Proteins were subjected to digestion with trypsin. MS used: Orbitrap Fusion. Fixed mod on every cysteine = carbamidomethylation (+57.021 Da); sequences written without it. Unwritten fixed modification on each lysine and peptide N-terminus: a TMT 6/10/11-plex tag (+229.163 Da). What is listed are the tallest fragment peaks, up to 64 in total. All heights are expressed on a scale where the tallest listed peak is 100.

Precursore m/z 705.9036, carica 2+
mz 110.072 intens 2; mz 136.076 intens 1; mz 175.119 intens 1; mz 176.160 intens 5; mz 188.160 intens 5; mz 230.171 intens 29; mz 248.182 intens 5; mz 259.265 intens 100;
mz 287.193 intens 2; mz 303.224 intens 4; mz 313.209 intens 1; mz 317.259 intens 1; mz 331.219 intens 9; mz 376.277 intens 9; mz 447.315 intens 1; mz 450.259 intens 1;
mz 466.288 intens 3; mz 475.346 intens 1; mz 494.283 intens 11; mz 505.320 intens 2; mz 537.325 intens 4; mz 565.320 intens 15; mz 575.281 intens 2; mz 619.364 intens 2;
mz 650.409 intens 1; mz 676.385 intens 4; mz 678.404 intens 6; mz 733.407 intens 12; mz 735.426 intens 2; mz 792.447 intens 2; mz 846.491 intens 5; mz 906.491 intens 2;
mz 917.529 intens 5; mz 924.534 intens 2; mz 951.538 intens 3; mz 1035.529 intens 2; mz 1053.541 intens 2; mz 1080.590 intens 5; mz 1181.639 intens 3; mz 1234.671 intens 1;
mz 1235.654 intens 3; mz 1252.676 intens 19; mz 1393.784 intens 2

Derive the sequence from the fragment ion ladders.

At charge 2+, a precursor m/z of 705.9036 gives a neutral mass of 1409.793 Da.

y ions in order from the C-terminus, measured from water plus a proton (19.018):
y1 376.277: +357.259 = K(+229.16)
y2 505.320: +129.043 = E
y3 619.364: +114.044 = N
y4 676.385: +57.021 = G
y5 733.407: +57.022 = G
y6 846.491: +113.084 = L/I
y7 917.529: +71.038 = A
y8 1080.590: +163.061 = Y
From the end of the y ladder to the whole peptide (MH+): 330.21 = T with the terminal +229.16

b ladder, starting at 1.007 for a proton, read from the N-terminus:
b1 331.219: +330.212 = T with the terminal +229.16
b2 494.283: +163.064 = Y
b3 565.320: +71.037 = A
b4 678.404: +113.084 = L/I
b5 735.426: +57.022 = G
b6 792.447: +57.021 = G
b7 906.491: +114.044 = N
b8 1035.529: +129.038 = E
Remainder from the last b ion to MH+ minus water: 357.26 = K(+229.16)

Answer: the peptide is TYAIGGNEK, with calculated mass 1409.792 Da. The ladders do not distinguish L from I.

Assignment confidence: confident
Peak identities: 376.277: y_1 +K, 505.320: y_2 +E, 619.364: y_3 +N, 676.385: y_4 +G, 733.407: y_5 +G, 846.491: y_6 +I, 917.529: y_7 +A, 1080.590: y_8 +Y, 331.219: b_1 +T, 494.283: b_2 +Y, 565.320: b_3 +A, 678.404: b_4 +I, 735.426: b_5 +G, 792.447: b_6 +G, 906.491: b_7 +N, 1035.529: b_8 +E, 450.259: y_7-18^2, 303.224: a_1, 466.288: a_2, 537.325: a_3, 650.409: a_4, 136.076: Y immonium, 230.171: cleaved tag